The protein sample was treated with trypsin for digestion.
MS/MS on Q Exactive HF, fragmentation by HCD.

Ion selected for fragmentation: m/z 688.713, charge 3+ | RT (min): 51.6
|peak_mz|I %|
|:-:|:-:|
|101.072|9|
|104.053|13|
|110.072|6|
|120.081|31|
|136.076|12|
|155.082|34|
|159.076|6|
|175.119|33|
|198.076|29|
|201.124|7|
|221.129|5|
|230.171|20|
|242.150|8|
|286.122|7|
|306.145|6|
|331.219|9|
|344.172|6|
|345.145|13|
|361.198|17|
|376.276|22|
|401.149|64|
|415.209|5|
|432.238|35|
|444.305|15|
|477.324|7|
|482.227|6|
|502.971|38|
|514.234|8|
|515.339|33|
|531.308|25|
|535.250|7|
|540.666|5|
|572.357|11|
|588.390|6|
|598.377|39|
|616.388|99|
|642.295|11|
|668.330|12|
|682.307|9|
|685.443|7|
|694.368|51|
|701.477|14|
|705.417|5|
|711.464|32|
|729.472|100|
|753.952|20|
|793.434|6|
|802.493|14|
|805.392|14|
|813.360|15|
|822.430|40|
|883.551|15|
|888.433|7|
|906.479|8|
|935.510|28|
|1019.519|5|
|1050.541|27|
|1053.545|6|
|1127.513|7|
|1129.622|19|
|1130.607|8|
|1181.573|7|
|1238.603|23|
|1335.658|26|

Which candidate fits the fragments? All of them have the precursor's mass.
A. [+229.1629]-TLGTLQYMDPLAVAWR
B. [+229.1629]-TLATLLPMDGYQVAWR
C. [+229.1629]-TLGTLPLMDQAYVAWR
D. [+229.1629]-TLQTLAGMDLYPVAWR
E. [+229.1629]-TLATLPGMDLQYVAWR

It's E: [+229.1629]-TLATLPGMDLQYVAWR.

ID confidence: 99%
Annotation: 101.07 immonium Q | 104.05 immonium M | 136.08 immonium Y | 155.08 PG internal | 175.12 y(1) | 230.17 tag ion | 242.15 LQ internal | 286.12 PGM internal | 331.22 b(1) | 344.17 y(2)-NH3 | 361.20 y(2) | 401.15 PGMD internal | 415.21 y(3)-NH3 | 432.24 y(3) | 444.31 b(2) | 514.23 PGMDL internal | 515.34 b(3) | 531.31 y(4) | 588.39 a(4) | 598.38 b(4)-H2O | 616.39 b(4) | 642.30 PGMDLQ internal | 668.33 y(11)^2+ | 694.37 y(5) | 701.48 a(5) | 711.46 b(5)-H2O | 729.47 b(5) | 805.39 y(6)-NH3 | 822.43 y(6) | 883.55 b(7) | 935.51 y(7) | 1050.54 y(8) | 1129.62 b(9) | 1181.57 y(9) | 1238.60 y(10) | 1335.66 y(11)